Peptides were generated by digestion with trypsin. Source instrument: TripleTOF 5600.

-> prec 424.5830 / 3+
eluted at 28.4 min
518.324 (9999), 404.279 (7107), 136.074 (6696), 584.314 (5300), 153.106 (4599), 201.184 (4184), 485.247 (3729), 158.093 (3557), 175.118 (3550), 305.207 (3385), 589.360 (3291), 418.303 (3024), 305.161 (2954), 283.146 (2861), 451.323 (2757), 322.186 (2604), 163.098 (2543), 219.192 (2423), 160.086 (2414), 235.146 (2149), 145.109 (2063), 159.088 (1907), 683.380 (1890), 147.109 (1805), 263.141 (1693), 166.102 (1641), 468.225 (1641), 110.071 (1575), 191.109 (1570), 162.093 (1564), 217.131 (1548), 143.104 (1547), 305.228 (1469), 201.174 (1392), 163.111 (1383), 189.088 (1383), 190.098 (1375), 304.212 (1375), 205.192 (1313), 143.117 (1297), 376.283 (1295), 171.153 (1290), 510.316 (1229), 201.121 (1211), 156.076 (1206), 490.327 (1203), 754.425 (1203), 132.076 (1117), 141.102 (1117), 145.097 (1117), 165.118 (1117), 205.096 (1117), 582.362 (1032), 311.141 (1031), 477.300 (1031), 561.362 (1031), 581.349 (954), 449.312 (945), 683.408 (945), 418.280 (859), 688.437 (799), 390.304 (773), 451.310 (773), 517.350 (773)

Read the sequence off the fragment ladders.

A neutral mass of 1270.727 Da follows from the precursor at m/z 424.5830 with charge 3+.

The y series goes from the C-terminus, and its starting value is water plus a proton (19.018):
y1 175.118: +156.100 = R
y2 322.186: +147.068 = F
y3 485.247: +163.061 = Y
y4 584.314: +99.067 = V
y5 683.380: +99.066 = V
y6 754.425: +71.045 = A
How far from the last y ion to MH+? 517.31 = a mass that would fit G + R, or N + V, after taking off the terminal +304.21

Start at 1.007 (a proton) and follow the b series from the N-terminus:
b1 404.279: +403.272 = V with the terminal +304.21
b2 518.324: +114.045 = N
b3 589.360: +71.036 = A
b4 688.437: +99.077 = V

The match is [iTRAQ8plex]-VNAVVYFR (calculated mass 1270.734 Da).

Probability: 0.99
Ion assignments: 136.074 Y immonium, 158.093 y1-NH3, 175.118 y1, 283.146 int(YF-CO), 305.161 y2-NH3, 311.141 int(YF), 322.186 y2, 376.283 a1, 404.279 b1, 468.225 y3-NH3, 485.247 y3, 490.327 a2, 518.324 b2, 561.362 a3, 584.314 y4, 589.360 b3, 683.380 y5, 688.437 b4, 754.425 y6